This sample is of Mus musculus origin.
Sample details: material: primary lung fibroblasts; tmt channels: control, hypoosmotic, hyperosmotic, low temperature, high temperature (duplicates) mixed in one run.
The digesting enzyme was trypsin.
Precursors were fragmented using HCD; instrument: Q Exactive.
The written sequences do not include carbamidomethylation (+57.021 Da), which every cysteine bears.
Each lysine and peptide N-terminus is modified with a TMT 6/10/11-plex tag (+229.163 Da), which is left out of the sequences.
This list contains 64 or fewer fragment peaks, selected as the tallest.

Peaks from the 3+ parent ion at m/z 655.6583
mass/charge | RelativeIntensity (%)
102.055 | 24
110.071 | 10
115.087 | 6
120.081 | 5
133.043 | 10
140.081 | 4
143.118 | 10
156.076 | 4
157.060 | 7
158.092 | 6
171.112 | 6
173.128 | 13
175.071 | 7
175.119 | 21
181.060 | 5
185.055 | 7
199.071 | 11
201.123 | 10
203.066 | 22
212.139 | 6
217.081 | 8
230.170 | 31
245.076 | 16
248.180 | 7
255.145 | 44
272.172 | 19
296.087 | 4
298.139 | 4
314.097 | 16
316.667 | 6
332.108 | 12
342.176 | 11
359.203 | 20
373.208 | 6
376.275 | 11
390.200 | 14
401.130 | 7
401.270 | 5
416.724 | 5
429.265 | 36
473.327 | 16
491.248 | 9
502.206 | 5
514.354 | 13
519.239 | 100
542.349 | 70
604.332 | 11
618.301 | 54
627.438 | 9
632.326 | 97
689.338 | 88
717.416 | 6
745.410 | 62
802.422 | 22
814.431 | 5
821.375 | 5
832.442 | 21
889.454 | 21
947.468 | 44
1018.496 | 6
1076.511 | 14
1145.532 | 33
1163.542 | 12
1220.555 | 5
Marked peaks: y1 +R = 175.12; y2 +P = 272.17; y3 +S = 359.20; y5 +VC = 618.30; y6 +A = 689.34; y7 +L = 802.42; y8 +S = 889.45; y9 +E = 1018.50; y11 +SD = 1220.56; b1 +C = 390.20; b2 +E = 519.24; b3 +L = 632.33; b4 +L = 745.41; b5 +S = 832.44; b6 +D = 947.47; b7 +E = 1076.51; b8 +S = 1163.54; y1-NH3 = 158.09; y2-NH3 = 255.15; y3-NH3 = 342.18; y4-NH3 = 502.21; b5-H2O = 814.43; b8-H2O = 1145.53; a2 = 491.25; a3 = 604.33; a4 = 717.42; int AV-CO = 143.12; int AV = 171.11; int LS-CO = 173.13; int SD-CO = 175.07; int SD-H2O = 185.06; int ES-H2O = 199.07; int LS = 201.12; int SD = 203.07; int ES = 217.08; int DE = 245.08; int SDE-H2O = 314.10; int SDE = 332.11; imm(E) = 102.06; imm(C(cam)) = 133.04; tag ion = 230.17
Top candidate: CELLSDESLAVCSPR
Estimated probability: 99%
Elemental formula: C78[13C]4H138N21[15N]O29S2; Error: -0.8 ppm; Share of listed intensity explained: 79%; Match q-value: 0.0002; Protein match: Acylamino-acid-releasing enzyme (Apeh, Q8R146); Precursor neutral mass: 1963.953 Da; Residues whose order the peaks leave open: V11-C12